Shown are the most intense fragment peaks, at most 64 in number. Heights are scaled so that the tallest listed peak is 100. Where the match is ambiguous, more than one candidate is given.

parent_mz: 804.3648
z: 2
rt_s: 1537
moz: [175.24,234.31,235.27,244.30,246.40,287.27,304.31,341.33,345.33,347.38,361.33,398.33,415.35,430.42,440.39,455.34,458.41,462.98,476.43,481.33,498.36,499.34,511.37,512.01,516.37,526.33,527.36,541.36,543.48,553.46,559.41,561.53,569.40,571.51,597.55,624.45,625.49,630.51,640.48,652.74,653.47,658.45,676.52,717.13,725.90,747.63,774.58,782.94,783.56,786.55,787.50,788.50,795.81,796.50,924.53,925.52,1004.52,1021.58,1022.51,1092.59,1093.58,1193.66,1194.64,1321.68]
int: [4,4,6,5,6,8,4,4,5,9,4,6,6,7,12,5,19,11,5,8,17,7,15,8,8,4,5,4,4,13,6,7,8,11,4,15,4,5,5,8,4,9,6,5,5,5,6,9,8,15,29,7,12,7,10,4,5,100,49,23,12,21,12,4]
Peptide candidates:
1. (+43.01)-NEQTAPHYASGYAR | highly likely
Chemical formula: C68H98N22O24
Calculated mass: 1606.7124 Da
Share of listed intensity explained: 62%
Bond coverage: 11 of 13
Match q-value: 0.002
Annotation:
y(1)	175.24
y(2)	246.40
b(2)	287.27
b(3)-NH3	398.33
b(3)	415.35
y(8)++	462.98
b(4)-H2O	498.36
y(9)++	511.37
b(4)	516.37
y(5)	553.46
a(5)	559.41
b(5)-H2O	569.40
y(11)++	597.55
y(6)	624.45
y(6) 13C	625.49
y(13)++	725.90
y(7)	787.50
y(7) 13C	788.50
y(8)	924.53
y(8) 13C	925.52
y(9)-NH3	1004.52
y(9)	1021.58
y(9) 13C	1022.51
y(10)	1092.59
y(10) 13C	1093.58
y(11)	1193.66
y(11) 13C	1194.64
y(12)	1321.68

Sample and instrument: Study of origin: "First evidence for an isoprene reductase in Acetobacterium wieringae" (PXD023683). Recorded for this sample: organism: enrichment culture (Acetobacterium wieringae and Comamonas sp.); material: cells; medium: H2/bicarbonate minimal medium; treatment: no isoprene; time: 10 days. Digestion: trypsin. Recorded with HCD fragmentation (instrument: Orbitrap Fusion Lumos). Expect fragment mass errors of up to 0.5 m/z.